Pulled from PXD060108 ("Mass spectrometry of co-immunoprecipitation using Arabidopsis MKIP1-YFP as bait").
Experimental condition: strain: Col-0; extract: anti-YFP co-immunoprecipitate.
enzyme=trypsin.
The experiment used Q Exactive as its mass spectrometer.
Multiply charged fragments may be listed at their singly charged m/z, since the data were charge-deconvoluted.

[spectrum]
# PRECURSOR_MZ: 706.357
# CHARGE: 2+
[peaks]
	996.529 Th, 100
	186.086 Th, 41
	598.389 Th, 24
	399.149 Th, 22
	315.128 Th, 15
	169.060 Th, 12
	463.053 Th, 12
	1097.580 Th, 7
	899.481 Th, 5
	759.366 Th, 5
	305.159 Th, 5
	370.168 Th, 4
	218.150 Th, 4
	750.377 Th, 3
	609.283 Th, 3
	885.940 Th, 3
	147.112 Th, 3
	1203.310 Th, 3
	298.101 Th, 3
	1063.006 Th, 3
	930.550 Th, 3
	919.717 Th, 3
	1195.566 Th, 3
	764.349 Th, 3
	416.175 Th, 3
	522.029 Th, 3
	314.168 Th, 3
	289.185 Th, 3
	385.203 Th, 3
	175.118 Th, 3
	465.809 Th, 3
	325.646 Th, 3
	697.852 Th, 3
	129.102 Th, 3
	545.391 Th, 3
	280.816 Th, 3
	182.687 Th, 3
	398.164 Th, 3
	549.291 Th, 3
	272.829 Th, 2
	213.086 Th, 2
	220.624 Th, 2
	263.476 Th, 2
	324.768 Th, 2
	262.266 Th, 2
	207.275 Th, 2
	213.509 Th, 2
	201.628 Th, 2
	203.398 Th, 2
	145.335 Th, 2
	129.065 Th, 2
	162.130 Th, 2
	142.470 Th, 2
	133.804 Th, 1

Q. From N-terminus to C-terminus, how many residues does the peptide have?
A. 14 residues in total.

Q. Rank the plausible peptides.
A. GQETPGEDPIVAAK
Assignment confidence: very high

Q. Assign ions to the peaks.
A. y1-H2O 129.102, y1 147.112, b2-NH3 169.060, b2 186.086, internal DP 213.086, y2 218.150, y3 289.185, b3-NH3 298.101, b3 315.128, b4-H2O 398.164, b4-NH3 399.149, b4 416.175, y11^2 549.291, y6 598.389, internal PGEDPI 609.283, y9 899.481, y10 996.529, y11 1097.580